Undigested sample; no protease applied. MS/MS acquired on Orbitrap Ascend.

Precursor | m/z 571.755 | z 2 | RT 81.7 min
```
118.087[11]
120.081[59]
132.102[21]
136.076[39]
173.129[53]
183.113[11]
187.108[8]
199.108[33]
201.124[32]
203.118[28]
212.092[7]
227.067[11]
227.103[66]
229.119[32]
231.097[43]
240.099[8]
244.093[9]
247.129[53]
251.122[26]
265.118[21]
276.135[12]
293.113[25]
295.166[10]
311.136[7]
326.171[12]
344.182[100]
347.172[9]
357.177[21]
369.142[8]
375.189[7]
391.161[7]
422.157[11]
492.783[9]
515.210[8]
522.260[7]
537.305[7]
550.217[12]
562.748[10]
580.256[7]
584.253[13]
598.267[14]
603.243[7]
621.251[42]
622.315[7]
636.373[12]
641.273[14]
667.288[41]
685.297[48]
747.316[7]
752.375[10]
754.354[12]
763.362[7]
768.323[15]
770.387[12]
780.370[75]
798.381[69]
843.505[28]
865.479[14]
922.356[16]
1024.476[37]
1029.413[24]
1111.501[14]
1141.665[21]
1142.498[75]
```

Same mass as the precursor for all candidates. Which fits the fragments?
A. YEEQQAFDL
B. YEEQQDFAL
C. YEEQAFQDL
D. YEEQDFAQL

The peptide is YEEQAFQDL (C). A count of matched b and y ions gives 5 for A, 4 for B, 9 for C and 4 for D.

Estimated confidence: 0.99
Identified fragments:
  132.102 y1
  247.129 y2
  375.189 y3
  522.260 y4
  293.113 b2
  422.157 b3
  550.217 b4
  621.251 b5
  768.323 b6
  229.119 y2-H2O
  357.177 y3-H2O
  603.243 b5-H2O
  265.118 a2
  562.748 precursor-H2O²⁺
  1142.498 precursor
  347.172 int. QAF
  391.161 int. FQD
  120.081 imm F
  136.076 imm Y